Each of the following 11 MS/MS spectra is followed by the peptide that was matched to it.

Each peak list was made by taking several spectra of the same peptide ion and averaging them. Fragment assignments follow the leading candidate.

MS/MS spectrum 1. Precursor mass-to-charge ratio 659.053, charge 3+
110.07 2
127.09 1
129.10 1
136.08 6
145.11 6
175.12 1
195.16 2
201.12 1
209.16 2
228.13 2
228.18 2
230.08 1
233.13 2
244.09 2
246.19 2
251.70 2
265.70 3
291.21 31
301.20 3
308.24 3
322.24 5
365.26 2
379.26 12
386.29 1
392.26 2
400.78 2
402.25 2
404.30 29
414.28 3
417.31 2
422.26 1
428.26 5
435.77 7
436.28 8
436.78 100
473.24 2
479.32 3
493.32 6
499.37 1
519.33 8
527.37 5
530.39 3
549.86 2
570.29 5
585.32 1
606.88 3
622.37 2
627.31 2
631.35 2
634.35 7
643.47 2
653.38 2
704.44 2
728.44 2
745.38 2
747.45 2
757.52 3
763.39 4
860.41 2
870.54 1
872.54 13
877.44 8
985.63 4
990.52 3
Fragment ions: 145.11 [tag ion], 209.16 [b(1)²⁺], 228.13 [LN internal], 230.08 [ND internal], 244.09 [NE internal], 265.70 [b(2)²⁺], 291.21 [y(1)], 322.24 [b(3)²⁺], 379.26 [b(4)²⁺], 386.29 [y(2)-H2O], 404.30 [y(2)], 417.31 [b(1)], 428.26 [b(5)-NH3²⁺], 436.78 [b(5)²⁺], 493.32 [b(6)²⁺], 519.33 [y(3)], 530.39 [b(2)], 549.86 [b(7)²⁺], 606.88 [b(8)²⁺], 634.35 [y(4)], 643.47 [b(3)], 653.38 [precursor-NH3³⁺], 745.38 [y(5)-H2O], 757.52 [b(4)], 763.39 [y(5)], 860.41 [y(6)-NH3], 872.54 [b(5)], 877.44 [y(6)], 985.63 [b(6)], 990.52 [y(7)]
ID: (itraq4)-K(itraq4)ILNDIINEDDIK(itraq4)
Confidence in the match: 0.99
Molecular formula: C79[13C]9H151N20[15N]3O27
Calculated monoisotopic mass: 1974.1363 Da
Share of listed intensity explained: 76%

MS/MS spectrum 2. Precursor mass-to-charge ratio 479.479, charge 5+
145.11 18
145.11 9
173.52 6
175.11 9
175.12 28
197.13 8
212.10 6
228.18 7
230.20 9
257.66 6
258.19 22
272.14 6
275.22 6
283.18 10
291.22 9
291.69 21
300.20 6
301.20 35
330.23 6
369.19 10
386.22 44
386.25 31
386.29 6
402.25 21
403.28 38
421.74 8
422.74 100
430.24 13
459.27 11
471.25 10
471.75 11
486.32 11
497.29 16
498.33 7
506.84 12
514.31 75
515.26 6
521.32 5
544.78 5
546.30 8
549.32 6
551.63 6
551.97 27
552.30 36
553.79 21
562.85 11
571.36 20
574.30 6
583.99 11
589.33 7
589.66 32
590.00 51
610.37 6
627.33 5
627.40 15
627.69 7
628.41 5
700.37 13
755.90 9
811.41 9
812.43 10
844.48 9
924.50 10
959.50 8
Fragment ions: 145.11 [tag ion], 175.12 [y(1)], 212.10 [PN internal], 230.20 [a(1)], 258.19 [b(1)], 272.14 [y(2)-NH3], 330.23 [GK(itraq4) internal], 386.22 [y(3)], 386.25 [b(2)], 386.29 [IK(itraq4) internal], 402.25 [K(itraq4)E internal], 422.74 [y(6)²⁺], 459.27 [GK(itraq4)E internal], 471.25 [y(7)-NH3²⁺], 471.75 [y(7)-NH3²⁺ isotope], 486.32 [a(3)], 497.29 [b(3)-NH3], 498.33 [b(6)-NH3²⁺], 506.84 [b(6)²⁺], 514.31 [b(3)], 515.26 [y(4)], 544.78 [y(8)-NH3²⁺], 549.32 [K(itraq4)EF internal], 551.97 [y(11)³⁺], 552.30 [y(11)³⁺ isotope], 562.85 [b(7)-NH3²⁺], 571.36 [b(7)²⁺], 589.66 [y(12)³⁺], 590.00 [y(12)³⁺ isotope], 610.37 [b(4)-NH3], 627.40 [b(4)], 628.41 [IIK(itraq4)E internal], 844.48 [y(6)]
ID: (itraq4)-IQQIIK(itraq4)EFFNGK(itraq4)EPNR
Confidence in the match: 0.99
Molecular formula: C101[13C]9H177N28[15N]3O28
Calculated monoisotopic mass: 2392.3592 Da
Share of listed intensity explained: 67%

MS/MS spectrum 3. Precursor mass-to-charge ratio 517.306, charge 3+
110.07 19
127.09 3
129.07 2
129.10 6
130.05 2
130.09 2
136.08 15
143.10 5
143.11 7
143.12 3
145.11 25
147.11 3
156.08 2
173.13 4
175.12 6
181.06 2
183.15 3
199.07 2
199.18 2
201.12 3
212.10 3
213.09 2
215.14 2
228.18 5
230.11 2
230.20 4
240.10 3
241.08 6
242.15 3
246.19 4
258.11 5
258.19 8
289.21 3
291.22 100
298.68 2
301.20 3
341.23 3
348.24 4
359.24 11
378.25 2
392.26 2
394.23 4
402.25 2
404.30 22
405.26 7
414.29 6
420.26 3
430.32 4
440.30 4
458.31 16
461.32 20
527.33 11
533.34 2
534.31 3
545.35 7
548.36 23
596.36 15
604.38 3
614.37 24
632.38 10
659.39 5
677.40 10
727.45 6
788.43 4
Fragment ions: 145.11 [tag ion], 173.13 [TV-CO internal], 201.12 [TV internal], 230.11 [QE-CO internal], 230.20 [a(1)], 240.10 [QE-H2O internal], 242.15 [LQ internal], 258.11 [QE internal], 258.19 [b(1)], 291.22 [y(1)], 341.23 [b(2)-H2O], 359.24 [b(2)], 394.23 [y(6)-H2O²⁺], 404.30 [y(2)], 430.32 [a(3)], 440.30 [b(3)-H2O], 458.31 [b(3)], 461.32 [y(3)], 527.33 [b(4)-H2O], 545.35 [b(4)], 548.36 [y(4)], 604.38 [a(5)], 614.37 [b(5)-H2O], 632.38 [b(5)], 659.39 [y(5)-H2O], 677.40 [y(5)], 727.45 [b(6)-H2O], 788.43 [y(6)-NH3]
ID: (itraq4)-LTVSSLQESGLK(itraq4)
Confidence in the match: 0.99
Molecular formula: C62[13C]6H120N16[15N]2O22
Calculated monoisotopic mass: 1548.8967 Da
Share of listed intensity explained: 69%

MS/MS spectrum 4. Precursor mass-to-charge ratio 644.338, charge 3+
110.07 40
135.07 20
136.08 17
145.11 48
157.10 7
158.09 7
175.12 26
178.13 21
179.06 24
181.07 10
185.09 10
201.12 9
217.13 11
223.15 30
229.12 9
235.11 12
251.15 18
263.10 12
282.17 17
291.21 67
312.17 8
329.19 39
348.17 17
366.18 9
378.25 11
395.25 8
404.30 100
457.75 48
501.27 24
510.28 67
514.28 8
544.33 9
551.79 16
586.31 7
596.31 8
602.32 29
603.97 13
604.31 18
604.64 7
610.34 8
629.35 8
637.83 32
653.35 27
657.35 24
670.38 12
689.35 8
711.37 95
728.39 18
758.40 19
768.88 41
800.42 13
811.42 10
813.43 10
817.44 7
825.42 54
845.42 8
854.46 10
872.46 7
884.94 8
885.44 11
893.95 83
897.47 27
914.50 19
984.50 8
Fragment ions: 110.07 [Imm-H], 145.11 [tag ion], 157.10 [SP-CO internal], 158.09 [y(1)-NH3], 175.12 [y(1)], 185.09 [SP internal], 201.12 [ID-CO internal], 229.12 [ID internal], 235.11 [DF-CO internal], 263.10 [DF internal], 282.17 [b(1)], 312.17 [y(3)-NH3], 329.19 [y(3)], 395.25 [b(2)], 457.75 [y(9)²⁺], 501.27 [y(10)²⁺], 510.28 [b(3)], 551.79 [y(11)²⁺], 586.31 [PFGGAR internal], 602.32 [y(12)²⁺], 629.35 [a(4)], 637.83 [y(13)²⁺], 653.35 [y(7)-NH3], 657.35 [b(4)], 670.38 [y(7)], 711.37 [y(14)²⁺], 728.39 [b(5)], 768.88 [y(15)²⁺], 800.42 [y(8)-NH3], 811.42 [b(6)-H2O], 817.44 [y(8)], 825.42 [y(16)²⁺], 897.47 [y(9)-NH3], 914.50 [y(9)], 984.50 [y(10)-NH3]
ID: (itraq4)-HIDFATTSPFGGARPGR
Confidence in the match: 0.99
Molecular formula: C83[13C]3H131N26[15N]O24
Calculated monoisotopic mass: 1929.9931 Da
Share of listed intensity explained: 59%

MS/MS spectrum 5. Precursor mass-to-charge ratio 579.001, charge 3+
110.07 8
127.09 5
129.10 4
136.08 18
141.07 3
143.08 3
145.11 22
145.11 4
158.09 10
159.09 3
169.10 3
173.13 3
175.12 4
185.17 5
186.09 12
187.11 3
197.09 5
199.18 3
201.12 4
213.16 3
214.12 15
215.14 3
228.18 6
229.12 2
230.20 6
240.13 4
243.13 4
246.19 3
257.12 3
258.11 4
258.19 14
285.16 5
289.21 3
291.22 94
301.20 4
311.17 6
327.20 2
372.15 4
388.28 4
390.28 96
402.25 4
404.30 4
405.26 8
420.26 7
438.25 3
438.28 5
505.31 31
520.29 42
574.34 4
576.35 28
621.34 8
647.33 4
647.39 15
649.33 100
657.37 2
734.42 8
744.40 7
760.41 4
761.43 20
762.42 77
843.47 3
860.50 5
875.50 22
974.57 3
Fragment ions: 143.08 [AA internal], 145.11 [tag ion], 158.09 [NA-CO internal], 185.17 [IV-CO internal], 186.09 [NA internal], 213.16 [IV internal], 214.12 [VN internal], 215.14 [EI-CO internal], 230.20 [a(1)], 243.13 [EI internal], 257.12 [NAA internal], 258.11 [AAD internal], 258.19 [b(1)], 285.16 [VNA internal], 291.22 [y(1)], 327.20 [IVN internal], 372.15 [NAAD internal], 390.28 [y(2)], 405.26 [b(2)], 505.31 [y(3)], 520.29 [b(3)], 576.35 [y(4)], 621.34 [a(4)], 647.39 [y(5)], 649.33 [b(4)], 734.42 [a(5)], 744.40 [b(5)-H2O], 761.43 [y(6)], 762.42 [b(5)], 843.47 [y(7)-NH3], 860.50 [y(7)], 875.50 [b(6)], 974.57 [b(7)]
ID: (itraq4)-IFDEIIVNAADVK(itraq4)
Confidence in the match: 0.99
Molecular formula: C74[13C]6H131N17[15N]2O23
Calculated monoisotopic mass: 1733.9807 Da
Share of listed intensity explained: 83%

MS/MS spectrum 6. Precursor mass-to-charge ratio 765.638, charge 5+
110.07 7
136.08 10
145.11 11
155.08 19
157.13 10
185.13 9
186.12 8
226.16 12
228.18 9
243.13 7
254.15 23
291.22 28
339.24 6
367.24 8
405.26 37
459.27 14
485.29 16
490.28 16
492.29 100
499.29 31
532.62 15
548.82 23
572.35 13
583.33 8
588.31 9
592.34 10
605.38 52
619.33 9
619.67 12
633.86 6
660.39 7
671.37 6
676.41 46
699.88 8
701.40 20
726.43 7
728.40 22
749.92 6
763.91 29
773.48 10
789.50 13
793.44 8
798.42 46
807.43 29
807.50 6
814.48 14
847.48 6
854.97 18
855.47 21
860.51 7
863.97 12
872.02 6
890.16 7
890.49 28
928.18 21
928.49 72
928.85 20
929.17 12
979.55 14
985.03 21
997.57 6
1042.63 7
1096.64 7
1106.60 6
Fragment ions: 110.07 [Imm-H], 145.11 [tag ion], 155.08 [PG internal], 157.13 [LA-CO internal], 185.13 [LA internal], 243.13 [EI internal], 254.15 [PGV internal], 291.22 [y(1)], 367.24 [LPGV internal], 405.26 [y(2)], 459.27 [EGK(itraq4) internal], 490.28 [b(6)-H2O²⁺], 492.29 [y(3)], 499.29 [b(6)²⁺], 548.82 [b(7)²⁺], 572.35 [LEGK(itraq4) internal], 583.33 [b(8)-H2O²⁺], 588.31 [EGK(itraq4)E internal], 592.34 [b(8)²⁺], 605.38 [y(4)], 619.33 [b(16)³⁺], 619.67 [b(16)³⁺ isotope], 633.86 [b(9)-H2O²⁺], 660.39 [b(3)], 671.37 [b(10)²⁺], 676.41 [y(5)], 699.88 [b(11)²⁺], 728.40 [b(12)²⁺], 763.91 [b(13)²⁺], 773.48 [b(4)], 789.50 [y(6)], 798.42 [b(14)-H2O²⁺], 807.43 [b(14)²⁺], 807.50 [y(13)²⁺], 847.48 [b(21)³⁺], 854.97 [b(15)-H2O²⁺], 855.47 [b(15)-H2O²⁺ isotope], 860.51 [b(5)], 863.97 [b(15)²⁺], 872.02 [y(14)²⁺], 890.49 [b(22)³⁺], 928.18 [b(23)³⁺], 928.49 [b(16)²⁺], 979.55 [b(25)³⁺], 985.03 [b(17)²⁺], 997.57 [b(6)], 1042.63 [y(9)], 1096.64 [b(7)]
ID: (itraq4)-K(itraq4)NEISHVSTGGGASLELLEGK(itraq4)ELPGVLALSNK(itraq4)
Confidence in the match: 0.99
Molecular formula: C157[13C]12H287N43[15N]4O52
Calculated monoisotopic mass: 3823.1542 Da
Share of listed intensity explained: 84%
Protein: Phosphoglycerate kinase (PGK, P27362)
Residues: 385-416

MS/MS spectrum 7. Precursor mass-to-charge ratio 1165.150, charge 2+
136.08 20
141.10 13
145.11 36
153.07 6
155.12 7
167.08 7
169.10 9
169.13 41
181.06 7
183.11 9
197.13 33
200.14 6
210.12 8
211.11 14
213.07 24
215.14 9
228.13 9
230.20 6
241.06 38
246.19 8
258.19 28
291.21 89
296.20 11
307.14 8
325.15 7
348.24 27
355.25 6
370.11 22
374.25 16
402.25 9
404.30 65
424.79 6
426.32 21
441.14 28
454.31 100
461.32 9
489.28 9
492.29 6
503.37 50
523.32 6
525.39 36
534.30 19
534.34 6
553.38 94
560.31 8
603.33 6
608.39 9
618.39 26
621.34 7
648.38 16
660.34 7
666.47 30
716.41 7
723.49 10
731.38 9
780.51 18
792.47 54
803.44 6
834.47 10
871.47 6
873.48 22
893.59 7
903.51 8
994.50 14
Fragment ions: 145.11 [tag ion], 169.13 [PV-CO internal], 197.13 [PV internal], 228.13 [IGG internal], 230.20 [a(1)], 258.19 [b(1)], 291.21 [y(1)], 296.20 [PVV internal], 355.25 [b(2)], 404.30 [y(2)], 426.32 [a(3)], 454.31 [b(3)], 503.37 [y(3)], 523.32 [PVVIGG internal], 525.39 [a(4)], 553.38 [b(4)], 618.39 [y(4)], 666.47 [b(5)], 723.49 [b(6)], 780.51 [b(7)], 834.47 [y(6)], 893.59 [b(8)], 994.50 [y(7)]
ID: (itraq4)-LPVVIGGLLDVDC(cam)SEDVIK(itraq4)
Confidence in the match: 0.99
Molecular formula: C98[13C]6H177N23[15N]2O32S
Calculated monoisotopic mass: 2328.2854 Da
Share of listed intensity explained: 59%

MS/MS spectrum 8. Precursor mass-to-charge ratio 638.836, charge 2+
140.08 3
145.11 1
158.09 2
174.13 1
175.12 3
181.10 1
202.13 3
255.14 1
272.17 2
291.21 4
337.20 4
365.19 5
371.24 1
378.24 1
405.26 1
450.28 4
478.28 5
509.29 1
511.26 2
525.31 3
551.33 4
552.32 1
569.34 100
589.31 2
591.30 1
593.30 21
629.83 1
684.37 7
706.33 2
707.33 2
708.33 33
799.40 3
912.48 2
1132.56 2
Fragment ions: 145.11 [tag ion], 158.09 [y(1)-NH3], 174.13 [a(1)], 175.12 [y(1)], 202.13 [b(1)], 255.14 [y(2)-NH3], 272.17 [y(2)], 337.20 [a(2)], 365.19 [b(2)], 371.24 [y(3)], 450.28 [a(3)], 478.28 [b(3)], 551.33 [y(5)-H2O], 569.34 [y(5)], 593.30 [b(4)], 629.83 [precursor-H2O²⁺], 684.37 [y(6)], 708.33 [b(5)], 799.40 [y(7)], 912.48 [y(8)]
ID: (itraq4)-GYLDDPTVPR
Confidence in the match: 0.99
Molecular formula: C54[13C]3H89N14[15N]O18
Calculated monoisotopic mass: 1275.6581 Da
Share of listed intensity explained: 88%

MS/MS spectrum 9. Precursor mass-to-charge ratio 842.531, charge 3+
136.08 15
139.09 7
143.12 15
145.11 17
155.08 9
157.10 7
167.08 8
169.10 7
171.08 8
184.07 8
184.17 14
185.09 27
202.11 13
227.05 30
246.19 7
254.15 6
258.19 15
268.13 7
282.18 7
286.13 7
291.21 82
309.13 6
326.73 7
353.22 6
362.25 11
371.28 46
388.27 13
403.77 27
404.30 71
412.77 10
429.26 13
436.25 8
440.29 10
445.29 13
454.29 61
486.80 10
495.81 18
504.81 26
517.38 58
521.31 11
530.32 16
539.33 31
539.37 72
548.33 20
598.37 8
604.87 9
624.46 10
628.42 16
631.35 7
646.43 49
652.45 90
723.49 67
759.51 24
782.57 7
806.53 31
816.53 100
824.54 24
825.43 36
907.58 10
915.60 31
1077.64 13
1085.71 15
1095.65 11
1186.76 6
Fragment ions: 145.11 [tag ion], 157.10 [VG internal], 169.10 [PA internal], 258.19 [b(1)], 282.18 [IPA internal], 291.21 [y(1)], 353.22 [PALA internal], 371.28 [b(2)], 404.30 [y(2)], 517.38 [y(3)], 539.37 [b(4)], 624.46 [a(5)], 628.42 [y(4)-H2O], 646.43 [y(4)], 652.45 [b(5)], 723.49 [b(6)], 759.51 [y(5)], 806.53 [b(7)-H2O], 816.53 [y(6)], 824.54 [b(7)], 907.58 [b(8)-H2O], 915.60 [y(7)], 1085.71 [y(9)], 1095.65 [b(10)-H2O], 1186.76 [y(10)]
ID: (itraq4)-IIPALATTTSIITGLVGIELLK(itraq4)
Confidence in the match: 0.99
Molecular formula: C112[13C]6H209N25[15N]2O32
Calculated monoisotopic mass: 2524.5699 Da
Share of listed intensity explained: 60%

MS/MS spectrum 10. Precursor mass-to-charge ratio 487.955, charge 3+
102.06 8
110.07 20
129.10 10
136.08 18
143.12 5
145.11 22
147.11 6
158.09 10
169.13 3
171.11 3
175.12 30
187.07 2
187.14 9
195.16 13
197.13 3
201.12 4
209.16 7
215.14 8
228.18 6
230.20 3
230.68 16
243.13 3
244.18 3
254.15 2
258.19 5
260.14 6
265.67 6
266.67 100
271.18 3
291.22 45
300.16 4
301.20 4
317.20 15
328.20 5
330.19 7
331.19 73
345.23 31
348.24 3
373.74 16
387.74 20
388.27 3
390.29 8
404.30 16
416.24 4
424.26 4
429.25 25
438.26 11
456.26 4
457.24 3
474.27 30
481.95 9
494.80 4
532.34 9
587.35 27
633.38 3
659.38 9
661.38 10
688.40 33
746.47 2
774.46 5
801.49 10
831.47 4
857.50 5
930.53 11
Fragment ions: 102.06 [Imm-E], 143.12 [GI-CO internal], 145.11 [tag ion], 158.09 [y(1)-NH3], 171.11 [GI internal], 175.12 [y(1)], 187.07 [EG internal], 187.14 [LT-CO internal], 197.13 [LT-H2O internal], 209.16 [b(1)²⁺], 215.14 [LT internal], 243.13 [EL internal], 266.67 [b(2)²⁺], 271.18 [y(2)-NH3], 300.16 [LEG internal], 328.20 [y(3)-NH3], 331.19 [b(3)²⁺], 345.23 [y(3)], 387.74 [b(4)²⁺], 429.25 [b(5)-H2O²⁺], 438.26 [b(5)²⁺], 456.26 [y(4)-H2O], 457.24 [y(4)-NH3], 474.27 [y(4)], 481.95 [precursor-H2O³⁺], 494.80 [b(6)²⁺], 532.34 [b(2)], 587.35 [y(5)], 633.38 [a(3)], 661.38 [b(3)], 688.40 [y(6)], 746.47 [a(4)], 774.46 [b(4)], 801.49 [y(7)], 857.50 [b(5)-H2O], 930.53 [y(8)]
ID: (itraq4)-K(itraq4)DELTLEGIR
Confidence in the match: 0.99
Molecular formula: C58[13C]6H112N16[15N]2O20
Calculated monoisotopic mass: 1460.8442 Da
Share of listed intensity explained: 68%

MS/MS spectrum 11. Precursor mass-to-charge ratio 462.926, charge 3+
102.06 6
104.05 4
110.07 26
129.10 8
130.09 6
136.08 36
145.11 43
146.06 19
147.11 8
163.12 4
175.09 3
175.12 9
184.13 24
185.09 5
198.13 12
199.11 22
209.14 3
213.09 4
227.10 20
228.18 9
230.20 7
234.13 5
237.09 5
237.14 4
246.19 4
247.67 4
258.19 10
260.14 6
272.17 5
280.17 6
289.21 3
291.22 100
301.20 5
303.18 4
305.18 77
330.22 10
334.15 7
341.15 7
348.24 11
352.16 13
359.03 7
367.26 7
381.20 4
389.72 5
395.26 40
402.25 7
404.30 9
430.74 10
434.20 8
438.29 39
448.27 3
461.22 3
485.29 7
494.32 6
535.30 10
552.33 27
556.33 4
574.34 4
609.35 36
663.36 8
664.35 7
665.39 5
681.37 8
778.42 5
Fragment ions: 102.06 [Imm-E], 110.07 [Imm-H], 145.11 [tag ion], 185.09 [DP-CO internal], 198.13 [b(2)²⁺], 199.11 [PE-CO internal], 209.14 [HV-CO internal], 213.09 [DP internal], 227.10 [PE internal], 230.20 [a(1)], 237.14 [HV internal], 247.67 [b(3)²⁺], 258.19 [b(1)], 291.22 [y(1)], 305.18 [b(4)²⁺], 341.15 [PEN internal], 352.16 [HVD internal], 367.26 [a(2)], 381.20 [y(5)-NH3²⁺], 389.72 [y(5)²⁺], 395.26 [b(2)], 438.29 [y(2)], 494.32 [b(3)], 535.30 [y(3)-NH3], 552.33 [y(3)], 609.35 [b(4)], 663.36 [y(4)-H2O], 664.35 [y(4)-NH3], 681.37 [y(4)], 778.42 [y(5)]
ID: (itraq4)-LHVDPENFK(itraq4)
Confidence in the match: 0.99
Molecular formula: C58[13C]6H99N15[15N]2O17
Calculated monoisotopic mass: 1385.7547 Da
Share of listed intensity explained: 68%

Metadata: Source species: Plasmodium falciparum. Fragmented using HCD.